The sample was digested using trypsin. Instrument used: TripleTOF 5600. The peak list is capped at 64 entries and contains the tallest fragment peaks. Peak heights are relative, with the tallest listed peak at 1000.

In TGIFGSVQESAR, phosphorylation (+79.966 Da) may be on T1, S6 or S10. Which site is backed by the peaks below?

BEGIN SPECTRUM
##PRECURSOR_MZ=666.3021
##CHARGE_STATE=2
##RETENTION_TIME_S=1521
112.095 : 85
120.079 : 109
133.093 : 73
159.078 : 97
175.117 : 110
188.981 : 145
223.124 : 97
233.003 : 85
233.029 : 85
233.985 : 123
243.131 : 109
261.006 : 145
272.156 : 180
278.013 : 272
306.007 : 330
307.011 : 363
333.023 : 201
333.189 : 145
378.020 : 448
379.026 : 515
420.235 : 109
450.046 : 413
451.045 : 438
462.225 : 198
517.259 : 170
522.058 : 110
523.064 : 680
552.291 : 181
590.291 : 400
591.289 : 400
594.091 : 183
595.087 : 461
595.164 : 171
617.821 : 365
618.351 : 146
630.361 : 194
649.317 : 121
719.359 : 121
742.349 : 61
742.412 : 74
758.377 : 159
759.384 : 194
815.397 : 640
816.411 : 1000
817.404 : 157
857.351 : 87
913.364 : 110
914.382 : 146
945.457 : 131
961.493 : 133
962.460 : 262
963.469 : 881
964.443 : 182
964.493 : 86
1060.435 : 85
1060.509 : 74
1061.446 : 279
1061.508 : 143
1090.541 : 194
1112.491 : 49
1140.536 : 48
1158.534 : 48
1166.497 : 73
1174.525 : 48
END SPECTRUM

The site is S6, and the peptide is written TGIFGS[Phospho]VQESAR. There is a fit between y3 at 333.189, y4 at 462.225 and y5 at 590.291 and S6, and none between y3 at 333.189, y4 at 462.225 and y5 at 590.291 and S10. Fits S6, not T1: b2 at 159.078, b3 at 272.156 and y8 at 913.364.

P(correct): 99%
Labelled peaks:
m/z 120.08: immonium F
m/z 159.08: b2
m/z 175.12: y1
m/z 272.16: b3
m/z 333.19: y3
m/z 462.23: y4
m/z 590.29: y5
m/z 758.38: y7-H3PO4
m/z 815.40: y8-H3PO4
m/z 913.36: y8
m/z 962.46: y9-H3PO4
m/z 1060.44: y9